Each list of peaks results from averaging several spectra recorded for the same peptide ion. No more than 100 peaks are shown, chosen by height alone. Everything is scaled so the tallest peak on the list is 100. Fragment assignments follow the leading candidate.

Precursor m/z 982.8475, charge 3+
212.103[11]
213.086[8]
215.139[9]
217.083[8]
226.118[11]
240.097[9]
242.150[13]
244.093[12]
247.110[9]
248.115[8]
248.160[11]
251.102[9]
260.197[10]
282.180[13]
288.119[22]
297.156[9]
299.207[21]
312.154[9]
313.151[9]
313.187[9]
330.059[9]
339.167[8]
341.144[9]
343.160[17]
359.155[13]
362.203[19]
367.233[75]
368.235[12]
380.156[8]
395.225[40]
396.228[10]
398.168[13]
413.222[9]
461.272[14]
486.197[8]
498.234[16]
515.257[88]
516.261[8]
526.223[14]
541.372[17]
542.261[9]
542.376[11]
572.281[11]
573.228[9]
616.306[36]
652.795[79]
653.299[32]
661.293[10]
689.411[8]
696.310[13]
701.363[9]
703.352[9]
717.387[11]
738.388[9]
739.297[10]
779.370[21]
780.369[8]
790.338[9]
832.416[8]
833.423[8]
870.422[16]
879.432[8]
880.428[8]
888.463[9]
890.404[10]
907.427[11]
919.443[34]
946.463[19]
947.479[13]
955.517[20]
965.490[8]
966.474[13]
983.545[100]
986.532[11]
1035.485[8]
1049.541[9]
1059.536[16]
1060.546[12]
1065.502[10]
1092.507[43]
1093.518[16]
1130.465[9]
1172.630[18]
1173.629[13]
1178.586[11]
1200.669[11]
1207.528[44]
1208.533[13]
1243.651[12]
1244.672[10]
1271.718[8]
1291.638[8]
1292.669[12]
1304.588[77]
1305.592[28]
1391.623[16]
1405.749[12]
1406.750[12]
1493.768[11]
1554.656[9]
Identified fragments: 248.160 -> y2+ | 362.203 -> y3+ | 461.272 -> y4+ | 717.387 -> y6+ | 832.416 -> y7+ | 833.423 -> y7+ isotope | 879.432 -> b19-NH3++ | 946.463 -> y8+ | 947.479 -> y8+ isotope | 1049.541 -> b22-NH3++ | 1059.536 -> y9+ | 1060.546 -> y9+ isotope | 1065.502 -> b12+ | 1172.630 -> y10+ | 1173.629 -> y10+ isotope | 1178.586 -> b13+ | 1243.651 -> y11+ | 1244.672 -> y11+ isotope | 1291.638 -> b14+
First choice: GLGVSGEAEGHALLLGNQALLNDQQVNTK
Estimated confidence: highly likely, 90%
Modified residues: none | Monoisotopic mass: 2945.5207 Da | Intensity explained: 14% | Bonds covered: 12 of 28

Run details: Source organism: Escherichia coli. Fragmentation used: HCD.